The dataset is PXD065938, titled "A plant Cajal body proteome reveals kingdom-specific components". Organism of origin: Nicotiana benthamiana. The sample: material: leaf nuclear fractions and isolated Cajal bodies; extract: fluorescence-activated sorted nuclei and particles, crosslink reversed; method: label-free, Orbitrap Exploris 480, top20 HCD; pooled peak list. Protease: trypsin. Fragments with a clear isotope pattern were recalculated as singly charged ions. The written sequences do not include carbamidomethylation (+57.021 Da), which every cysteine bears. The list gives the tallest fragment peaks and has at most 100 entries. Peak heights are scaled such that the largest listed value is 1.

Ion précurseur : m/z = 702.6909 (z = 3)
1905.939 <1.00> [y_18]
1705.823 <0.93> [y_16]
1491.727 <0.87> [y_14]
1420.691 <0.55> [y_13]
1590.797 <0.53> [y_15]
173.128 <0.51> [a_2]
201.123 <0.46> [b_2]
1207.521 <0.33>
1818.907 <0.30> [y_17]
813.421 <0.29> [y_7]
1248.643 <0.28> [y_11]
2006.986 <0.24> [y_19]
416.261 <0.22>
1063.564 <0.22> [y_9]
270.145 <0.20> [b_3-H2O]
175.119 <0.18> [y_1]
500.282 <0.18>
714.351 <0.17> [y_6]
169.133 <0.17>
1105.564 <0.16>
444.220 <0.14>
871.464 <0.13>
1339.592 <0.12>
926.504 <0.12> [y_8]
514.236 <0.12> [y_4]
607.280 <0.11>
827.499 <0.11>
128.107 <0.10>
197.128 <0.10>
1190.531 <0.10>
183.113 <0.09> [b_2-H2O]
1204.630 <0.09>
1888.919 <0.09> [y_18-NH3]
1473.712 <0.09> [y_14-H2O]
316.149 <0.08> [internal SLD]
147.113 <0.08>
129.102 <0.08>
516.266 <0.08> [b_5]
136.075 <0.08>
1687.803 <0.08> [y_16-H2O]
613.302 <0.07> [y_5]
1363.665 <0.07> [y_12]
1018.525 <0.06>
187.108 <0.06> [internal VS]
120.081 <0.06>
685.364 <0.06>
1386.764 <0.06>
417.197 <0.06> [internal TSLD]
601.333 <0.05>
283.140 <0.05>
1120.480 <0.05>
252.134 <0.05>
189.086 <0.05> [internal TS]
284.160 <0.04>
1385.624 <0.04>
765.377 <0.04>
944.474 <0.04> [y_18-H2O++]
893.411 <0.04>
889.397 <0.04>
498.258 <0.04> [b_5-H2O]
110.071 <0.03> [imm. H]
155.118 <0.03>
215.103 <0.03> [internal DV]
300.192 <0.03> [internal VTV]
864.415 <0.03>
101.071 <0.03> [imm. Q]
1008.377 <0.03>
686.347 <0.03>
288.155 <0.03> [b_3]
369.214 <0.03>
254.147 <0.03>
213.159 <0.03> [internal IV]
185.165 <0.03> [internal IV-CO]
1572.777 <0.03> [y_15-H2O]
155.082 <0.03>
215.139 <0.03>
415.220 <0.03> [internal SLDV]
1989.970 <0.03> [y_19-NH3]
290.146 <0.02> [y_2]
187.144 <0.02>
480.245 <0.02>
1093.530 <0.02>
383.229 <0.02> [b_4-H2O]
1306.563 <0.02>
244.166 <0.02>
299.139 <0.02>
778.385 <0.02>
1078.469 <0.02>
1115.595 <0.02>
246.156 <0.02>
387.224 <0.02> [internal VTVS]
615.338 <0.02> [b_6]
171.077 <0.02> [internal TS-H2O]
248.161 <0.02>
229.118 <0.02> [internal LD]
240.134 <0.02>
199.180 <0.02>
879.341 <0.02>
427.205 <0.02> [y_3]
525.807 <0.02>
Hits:
- VTSLDVAGDGQHIVTVSHDR 99%
Modified residues: none
Intensity explained: 70%
Bond coverage: 18 of 19
Order not shown by the fragments: G10-Q11